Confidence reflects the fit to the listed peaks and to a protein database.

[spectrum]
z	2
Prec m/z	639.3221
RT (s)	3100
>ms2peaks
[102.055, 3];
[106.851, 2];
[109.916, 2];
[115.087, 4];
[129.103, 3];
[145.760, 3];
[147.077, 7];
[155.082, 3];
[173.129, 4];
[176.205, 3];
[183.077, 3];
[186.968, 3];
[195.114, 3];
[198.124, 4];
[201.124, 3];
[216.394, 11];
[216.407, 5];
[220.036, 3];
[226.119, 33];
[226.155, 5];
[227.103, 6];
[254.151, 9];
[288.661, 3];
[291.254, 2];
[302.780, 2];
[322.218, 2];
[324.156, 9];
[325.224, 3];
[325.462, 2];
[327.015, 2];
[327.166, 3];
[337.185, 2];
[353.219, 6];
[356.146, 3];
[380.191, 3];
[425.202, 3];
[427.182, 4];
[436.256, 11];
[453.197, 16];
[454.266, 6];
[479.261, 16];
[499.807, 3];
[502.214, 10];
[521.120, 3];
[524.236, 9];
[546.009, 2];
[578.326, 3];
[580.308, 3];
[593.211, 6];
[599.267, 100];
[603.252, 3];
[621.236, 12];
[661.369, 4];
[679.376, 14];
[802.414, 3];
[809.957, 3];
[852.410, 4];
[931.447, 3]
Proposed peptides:
1. VTPQPGVPPEEAG: secure, 99%
Modifications: none | Molecular formula: C56H88N14O20 | Bond coverage: 6 of 12 | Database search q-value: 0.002 | Neutral mass: 1276.630 Da | Order taken from the database: V1-T2, P3-Q4, P5-G6, P9-E11, A12-G13
Matched peaks:
m/z 102.055: E immonium
m/z 147.077: y2
m/z 173.129: a2
m/z 201.124: b2
m/z 254.151: internal PGV
m/z 324.156: internal PPE
m/z 327.166: internal TPQ
m/z 356.146: internal PEE
m/z 380.191: internal PQPG
m/z 427.182: internal PEEA
m/z 453.197: internal PPEE
m/z 479.261: internal PQPGV
m/z 502.214: y5
m/z 524.236: internal PPEEA
m/z 580.308: b6
m/z 599.267: y6
m/z 661.369: b7-H2O
m/z 679.376: b7
m/z 852.410: y9

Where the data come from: Taxonomy: Arabidopsis thaliana. Sample conditions: strain: Col-0; material: leaf (rosette); time: 6 weeks; extract: TCA/acetone extract, SCX peptide enrichment. enzyme=trypsin. Instrument: Q Exactive HF-X.